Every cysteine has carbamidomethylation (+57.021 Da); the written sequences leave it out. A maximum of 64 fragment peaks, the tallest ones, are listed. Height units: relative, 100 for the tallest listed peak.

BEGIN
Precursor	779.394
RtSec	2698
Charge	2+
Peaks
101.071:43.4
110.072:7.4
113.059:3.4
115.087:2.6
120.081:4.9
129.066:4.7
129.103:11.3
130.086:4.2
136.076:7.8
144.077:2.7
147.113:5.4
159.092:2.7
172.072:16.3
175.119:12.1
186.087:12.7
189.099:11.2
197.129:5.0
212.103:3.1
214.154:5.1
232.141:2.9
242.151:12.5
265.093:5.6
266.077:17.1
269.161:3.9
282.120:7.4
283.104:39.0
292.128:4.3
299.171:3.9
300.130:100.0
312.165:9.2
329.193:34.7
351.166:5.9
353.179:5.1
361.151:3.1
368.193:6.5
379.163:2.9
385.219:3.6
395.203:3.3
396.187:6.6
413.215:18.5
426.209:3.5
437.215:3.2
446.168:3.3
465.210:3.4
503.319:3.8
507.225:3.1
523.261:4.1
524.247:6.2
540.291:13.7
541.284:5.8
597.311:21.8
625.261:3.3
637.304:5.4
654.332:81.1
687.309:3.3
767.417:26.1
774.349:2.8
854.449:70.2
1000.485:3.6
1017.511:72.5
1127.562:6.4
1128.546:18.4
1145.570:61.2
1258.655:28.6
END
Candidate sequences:
1. NGQIQYSIGGPNPGR (confident, 99%)
PTMs: none; Theoretical neutral mass: 1556.7696 Da; Explained intensity: 86%; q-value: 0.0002; Protein: NHL repeat-containing protein 2 (NHLRC2, Q8NBF2); Location: 254-268; Organism: Homo sapiens; Stretches of unproven order: N1-G2, P11-N12
Labelled peaks:
m/z 175.12: y1
m/z 232.14: y2
m/z 329.19: y3
m/z 540.29: y5
m/z 597.31: y6
m/z 654.33: y7
m/z 767.42: y8
m/z 854.45: y9
m/z 1017.51: y10
m/z 1145.57: y11
m/z 1258.66: y12
m/z 172.07: b2
m/z 300.13: b3
m/z 413.22: b4
m/z 312.17: y3-NH3
m/z 426.21: y4-NH3
m/z 637.30: y7-NH3
m/z 1127.56: y11-H2O
m/z 1128.55: y11-NH3
m/z 282.12: b3-H2O
m/z 283.10: b3-NH3
m/z 395.20: b4-H2O
m/z 396.19: b4-NH3
m/z 523.26: b5-H2O
m/z 524.25: b5-NH3
m/z 687.31: b6-NH3
m/z 774.35: b7-NH3
m/z 1000.49: b10-H2O
m/z 144.08: a2
m/z 385.22: a4
m/z 186.09: int. GQ
m/z 212.10: int. PN
m/z 214.15: int. QI-CO
m/z 242.15: int. QI
m/z 292.13: int. QY
m/z 299.17: int. GQI
m/z 361.15: int. QYS-H2O
m/z 379.16: int. QYS
m/z 101.07: immonium Q
m/z 136.08: immonium Y

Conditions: Organism of origin: Homo sapiens. Protein digestion was performed with trypsin. Instrument: Q Exactive Plus (fragmentation by HCD).